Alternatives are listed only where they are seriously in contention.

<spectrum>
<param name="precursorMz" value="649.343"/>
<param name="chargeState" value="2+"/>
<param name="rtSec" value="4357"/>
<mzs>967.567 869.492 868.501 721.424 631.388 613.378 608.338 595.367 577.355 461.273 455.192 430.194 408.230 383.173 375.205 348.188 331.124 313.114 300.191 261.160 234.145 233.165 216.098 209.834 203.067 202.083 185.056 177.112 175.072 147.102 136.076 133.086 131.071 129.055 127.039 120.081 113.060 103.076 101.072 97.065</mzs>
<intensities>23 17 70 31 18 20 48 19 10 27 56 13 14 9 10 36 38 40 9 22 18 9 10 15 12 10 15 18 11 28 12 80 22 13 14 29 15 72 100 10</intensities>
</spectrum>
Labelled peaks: 101.072 = immonium Q | 120.081 = immonium F | 175.072 = a(2)+ | 185.056 = b(2)-H2O+ | 203.067 = b(2)+ | 234.145 = y(2)+ | 313.114 = b(3)-H2O+ | 331.124 = b(3)+ | 348.188 = y(3)+ | 375.205 = int(QVF) | 408.230 = int(FLF) | 430.194 = b(4)+ | 461.273 = y(4)+ | 608.338 = y(5)+ | 721.424 = y(6)+ | 868.501 = y(7)+ | 967.567 = y(8)+
Sequence: DSQVFLFLNSK, probability 99%
Theoretical neutral mass: 1296.6714 Da | Cleavages seen: 8 of 10 | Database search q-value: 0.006 | Order not shown by the fragments: D1-S2, S10-K11

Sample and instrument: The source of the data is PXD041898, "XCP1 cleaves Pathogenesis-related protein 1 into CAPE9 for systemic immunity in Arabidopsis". Organism(s): Arabidopsis thaliana. Experimental condition: material: Leaf; genotype: wild type; treatment: salicylic acid. The digestion used trypsin. Instrument: Q Exactive HF.